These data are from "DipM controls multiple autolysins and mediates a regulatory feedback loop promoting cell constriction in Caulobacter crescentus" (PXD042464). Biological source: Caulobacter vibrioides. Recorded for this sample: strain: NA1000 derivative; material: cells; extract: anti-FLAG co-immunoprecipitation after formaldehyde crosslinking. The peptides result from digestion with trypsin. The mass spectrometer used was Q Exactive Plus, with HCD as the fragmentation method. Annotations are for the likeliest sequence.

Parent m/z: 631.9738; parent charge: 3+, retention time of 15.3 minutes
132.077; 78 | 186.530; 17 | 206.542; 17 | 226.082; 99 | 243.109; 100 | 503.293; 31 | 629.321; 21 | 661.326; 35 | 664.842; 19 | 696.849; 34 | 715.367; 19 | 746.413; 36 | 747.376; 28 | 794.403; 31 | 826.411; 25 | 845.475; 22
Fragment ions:
503.293 → y4
746.413 → y6 +KD
845.475 → y7 +V
661.326 → y12^2
696.849 → y13^2 +A
747.376 → y14^2 +T
826.411 → y16^2 +SA
243.109 → b2 +NQ
794.403 → y16-CH4SO^2
226.082 → b2-NH3
First choice: NQSATAGSM(+15.99)NAVKDSLQR
Probability: 0.90
Modifications: oxidation on M9 | Formula: C74H128N26O30S | Explained intensity: 72% | Backbone bonds with an ion: 7 of 17 | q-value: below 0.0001 | Source protein: Flagellin FljM (fljM, O52529) | Protein positions: 54-71 | Taxon: Caulobacter vibrioides | Neutral mass: 1892.900 Da | Order not fixed by the main ion series: N1-Q2, S3-A4, G7-A11, K13-D14, S15-R18